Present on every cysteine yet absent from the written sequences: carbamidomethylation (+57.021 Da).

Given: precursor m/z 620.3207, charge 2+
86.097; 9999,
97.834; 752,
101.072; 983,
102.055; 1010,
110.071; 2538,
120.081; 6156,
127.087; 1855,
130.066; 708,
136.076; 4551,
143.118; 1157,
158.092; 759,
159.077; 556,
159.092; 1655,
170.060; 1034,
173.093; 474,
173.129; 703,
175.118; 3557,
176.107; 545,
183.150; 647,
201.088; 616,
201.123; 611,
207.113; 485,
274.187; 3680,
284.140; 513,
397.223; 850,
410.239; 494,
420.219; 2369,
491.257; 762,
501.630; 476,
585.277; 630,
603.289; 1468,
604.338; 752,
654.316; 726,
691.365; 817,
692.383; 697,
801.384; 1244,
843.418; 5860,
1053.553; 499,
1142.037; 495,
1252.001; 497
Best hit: WPIPEDLDVR, very strong, 98%
Elemental formula: C57H86N14O17 | Precursor mass error: -2.2 ppm | Backbone bonds with an ion: 5 of 9 | Organism: Pseudomonas aeruginosa | Observed mass: 1238.627 Da
Ion assignments:
86.097; 9999 <immonium L/I>,
97.834; 752 <?>,
101.072; 983 <?>,
102.055; 1010 <immonium E>,
110.071; 2538 <?>,
120.081; 6156 <?>,
127.087; 1855 <?>,
130.066; 708 <?>,
136.076; 4551 <?>,
143.118; 1157 <?>,
158.092; 759 <y(1)-NH3>,
159.077; 556 <?>,
159.092; 1655 <immonium W>,
170.060; 1034 <?>,
173.093; 474 <?>,
173.129; 703 <?>,
175.118; 3557 <y(1)>,
176.107; 545 <?>,
183.150; 647 <?>,
201.088; 616 <?>,
201.123; 611 <?>,
207.113; 485 <?>,
274.187; 3680 <y(2)>,
284.140; 513 <b(2)>,
397.223; 850 <b(3)>,
410.239; 494 <?>,
420.219; 2369 <?>,
491.257; 762 <?>,
501.630; 476 <?>,
585.277; 630 <?>,
603.289; 1468 <?>,
604.338; 752 <?>,
654.316; 726 <?>,
691.365; 817 <?>,
692.383; 697 <?>,
801.384; 1244 <?>,
843.418; 5860 <y(7)>,
1053.553; 499 <y(9)>,
1142.037; 495 <?>,
1252.001; 497 <?>

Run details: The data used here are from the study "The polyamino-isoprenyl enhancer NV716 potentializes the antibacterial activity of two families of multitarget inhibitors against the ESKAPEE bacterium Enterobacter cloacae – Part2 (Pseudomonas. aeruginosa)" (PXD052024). Sample from Pseudomonas aeruginosa BWHPSA046. Experimental condition: strain: PAO1; material: total cell lysate; extract: streptavidin enrichment of desthiobiotin-clicked proteins. Proteolytic enzyme: trypsin. The mass spectrometer was Q Exactive Plus. Note that fragments of known charge are reported as if singly charged.